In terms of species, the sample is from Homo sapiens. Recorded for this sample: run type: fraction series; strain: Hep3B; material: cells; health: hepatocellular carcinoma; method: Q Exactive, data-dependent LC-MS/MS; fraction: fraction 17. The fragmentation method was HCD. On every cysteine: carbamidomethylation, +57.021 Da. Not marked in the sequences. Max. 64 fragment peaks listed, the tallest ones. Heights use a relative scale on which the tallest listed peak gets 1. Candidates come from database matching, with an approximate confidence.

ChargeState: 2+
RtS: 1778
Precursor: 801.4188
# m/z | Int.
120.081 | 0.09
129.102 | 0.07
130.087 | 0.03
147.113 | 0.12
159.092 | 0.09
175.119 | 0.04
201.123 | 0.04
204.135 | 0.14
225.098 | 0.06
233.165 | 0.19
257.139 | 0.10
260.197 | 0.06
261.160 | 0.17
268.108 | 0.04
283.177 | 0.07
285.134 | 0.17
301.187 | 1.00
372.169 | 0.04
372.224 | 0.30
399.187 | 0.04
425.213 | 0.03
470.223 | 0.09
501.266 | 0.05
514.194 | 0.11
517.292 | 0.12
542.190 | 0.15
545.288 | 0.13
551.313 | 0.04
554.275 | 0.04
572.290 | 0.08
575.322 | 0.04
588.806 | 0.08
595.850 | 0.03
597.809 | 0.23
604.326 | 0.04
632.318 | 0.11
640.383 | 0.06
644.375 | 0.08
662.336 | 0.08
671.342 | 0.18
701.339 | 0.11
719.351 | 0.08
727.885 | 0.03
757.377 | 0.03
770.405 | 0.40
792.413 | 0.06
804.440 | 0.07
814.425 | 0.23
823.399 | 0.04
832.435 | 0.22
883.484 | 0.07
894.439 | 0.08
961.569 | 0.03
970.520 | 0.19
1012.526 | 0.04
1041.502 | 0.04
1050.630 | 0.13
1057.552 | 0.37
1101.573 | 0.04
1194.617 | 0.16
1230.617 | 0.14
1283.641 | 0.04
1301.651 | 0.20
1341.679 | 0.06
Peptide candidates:
  FIFHSSLPTAEAPGK	almost certain
PTMs: none; Formula: C75H112N18O21; Calculated monoisotopic mass: 1600.8249 Da; Error: -1.2 ppm; Backbone bonds with an ion: 12 of 14; Precursor neutral mass: 1600.823 Da
Peak assignments: 147.113 y1+ | 204.135 y2+ | 301.187 y3+ | 372.224 y4+ | 501.266 y5+ | 770.405 y8+ | 883.484 y9+ | 970.520 y10+ | 1057.552 y11+ | 1194.617 y12+ | 597.809 y12++ | 1341.679 y13+ | 671.342 y13++ | 727.885 y14++ | 261.160 b2+ | 545.288 b4+ | 632.318 b5+ | 719.351 b6+ | 832.435 b7+ | 1101.573 b10+ | 1230.617 b11+ | 1301.651 b12+ | 129.102 y1-H2O+ | 130.087 y1-NH3+ | 283.177 y3-H2O+ | 588.806 y12-H2O++ | 662.336 y13-H2O++ | 701.339 b6-H2O+ | 814.425 b7-H2O+ | 1012.526 b9-H2O+ | 1283.641 b12-H2O+ | 233.165 a2+ | 517.292 a4+ | 604.326 a5+ | 804.440 a7+ | 792.413 precursor-H2O++ | 201.123 int(SL) | 225.098 int(HS) | 257.139 int(FH-CO) | 285.134 int(FH) | 372.169 int(FHS) | 399.187 int(PTAE) | 425.213 int(HSSL) | 470.223 int(PTAEA) | 120.081 immonium F